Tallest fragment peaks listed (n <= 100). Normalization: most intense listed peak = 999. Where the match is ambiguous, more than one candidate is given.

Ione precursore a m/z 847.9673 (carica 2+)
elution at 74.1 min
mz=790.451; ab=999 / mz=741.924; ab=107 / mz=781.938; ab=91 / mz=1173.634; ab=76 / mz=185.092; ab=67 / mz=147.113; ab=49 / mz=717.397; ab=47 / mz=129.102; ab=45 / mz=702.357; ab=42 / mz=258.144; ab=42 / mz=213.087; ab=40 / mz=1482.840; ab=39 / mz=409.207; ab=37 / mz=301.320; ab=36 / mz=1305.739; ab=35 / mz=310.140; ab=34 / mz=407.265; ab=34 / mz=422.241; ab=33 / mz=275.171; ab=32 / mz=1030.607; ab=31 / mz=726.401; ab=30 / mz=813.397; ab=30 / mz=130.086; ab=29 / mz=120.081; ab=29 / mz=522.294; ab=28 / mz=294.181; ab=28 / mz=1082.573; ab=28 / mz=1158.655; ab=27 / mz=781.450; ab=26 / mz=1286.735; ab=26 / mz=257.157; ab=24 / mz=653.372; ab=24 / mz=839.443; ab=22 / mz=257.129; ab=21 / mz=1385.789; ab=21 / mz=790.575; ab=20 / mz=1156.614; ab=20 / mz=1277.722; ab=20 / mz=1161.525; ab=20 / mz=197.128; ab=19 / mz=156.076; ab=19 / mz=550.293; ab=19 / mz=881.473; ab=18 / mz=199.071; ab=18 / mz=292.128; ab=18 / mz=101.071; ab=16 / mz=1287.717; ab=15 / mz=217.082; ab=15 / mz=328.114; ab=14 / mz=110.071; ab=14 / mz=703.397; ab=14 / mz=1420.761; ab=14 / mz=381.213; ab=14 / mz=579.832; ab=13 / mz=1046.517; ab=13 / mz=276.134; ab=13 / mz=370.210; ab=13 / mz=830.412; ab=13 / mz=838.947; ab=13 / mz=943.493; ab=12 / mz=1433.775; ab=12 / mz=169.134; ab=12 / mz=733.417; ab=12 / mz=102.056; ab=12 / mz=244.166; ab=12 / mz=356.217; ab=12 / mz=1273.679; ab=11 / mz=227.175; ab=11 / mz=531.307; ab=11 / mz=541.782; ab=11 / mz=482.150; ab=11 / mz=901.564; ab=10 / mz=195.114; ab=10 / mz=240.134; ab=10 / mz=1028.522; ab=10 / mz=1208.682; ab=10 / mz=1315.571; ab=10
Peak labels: y13++ at 790.451, y12++ at 741.924, y13-NH3++ at 781.938, y9 at 1173.634, a2 at 185.092, y1 at 147.113, y1-H2O at 129.102, y2-NH3 at 258.144, b2 at 213.087, y12 at 1482.840, b4 at 409.207, b3 at 310.140, int(PPVL) at 407.265, y3 at 422.241, y2 at 275.171, y1-NH3 at 130.086, immonium F at 120.081, b5 at 522.294, int(PPV) at 294.181, y13-H2O++ at 781.450, prec-NH3++ at 839.443, y11 at 1385.789, y9-NH3 at 1156.614, int(PV) at 197.128, y4 at 550.293, b3-H2O at 292.128, immonium Q at 101.071, b12 at 1420.761, a4 at 381.213, int(QF) at 276.134, int(PV-CO) at 169.134, y12-NH3++ at 733.417, immonium E at 102.056, b11 at 1273.679, int(PP) at 195.114
Match: DPPVLPRIQEQFQK
Estimated confidence: 99%
Modifications: none; Calculated monoisotopic mass: 1693.9152 Da; Error: +2.9 ppm; Share of listed intensity explained: 72%; Bonds covered: 9 of 13; Measured neutral mass: 1693.920 Da; Residues whose order the peaks leave open: P6-E10

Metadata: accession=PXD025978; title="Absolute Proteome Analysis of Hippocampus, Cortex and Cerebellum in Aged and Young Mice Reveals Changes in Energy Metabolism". Derived from Mus musculus. Sample details: strain: C57BL/10J; extract: SDS lysate, MED FASP LysC and trypsin digest. enzyme=trypsin. Fragment spectra were generated by HCD and measured on Q Exactive HF.